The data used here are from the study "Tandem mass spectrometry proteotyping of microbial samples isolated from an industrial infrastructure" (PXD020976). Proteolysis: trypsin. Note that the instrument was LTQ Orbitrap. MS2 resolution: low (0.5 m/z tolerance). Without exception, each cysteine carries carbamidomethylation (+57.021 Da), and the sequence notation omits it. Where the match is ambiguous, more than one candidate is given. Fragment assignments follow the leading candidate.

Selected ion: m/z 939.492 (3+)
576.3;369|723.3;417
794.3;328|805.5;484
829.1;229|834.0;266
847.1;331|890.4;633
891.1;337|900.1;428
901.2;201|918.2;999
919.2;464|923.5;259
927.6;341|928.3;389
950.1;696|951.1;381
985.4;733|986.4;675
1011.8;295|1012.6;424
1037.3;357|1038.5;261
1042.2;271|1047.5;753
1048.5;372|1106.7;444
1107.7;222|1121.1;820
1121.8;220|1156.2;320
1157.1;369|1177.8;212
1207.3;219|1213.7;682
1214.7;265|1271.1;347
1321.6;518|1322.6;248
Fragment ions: 576.3 y5 | 723.3 y6 | 794.3 y7 | 805.5 b15^2 | 834.0 b16^2 | 847.1 b8 | 890.4 b17^2 | 918.2 b9 | 919.2 b9 iso1 | 923.5 y8 | 950.1 y17^2 | 985.4 y18^2 | 1011.8 b19^2 | 1037.3 y9 | 1038.5 y9 iso1 | 1042.2 y19^2 | 1047.5 b20^2 | 1106.7 y20^2 | 1121.1 b21^2 | 1156.2 y21^2 | 1177.8 b22^2 | 1207.3 y11 | 1213.7 b23^2 | 1271.1 b24^2 | 1321.6 b25^2
Peptide call: SLFSAVELAPRDPILGLNEAFNADTR - 99%
PTMs: none; Theoretical neutral mass: 2815.4505 Da; Explained intensity: 69%; Backbone bonds with an ion: 16 of 25; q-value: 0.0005; Order taken from the database: S1-A5, P10-L15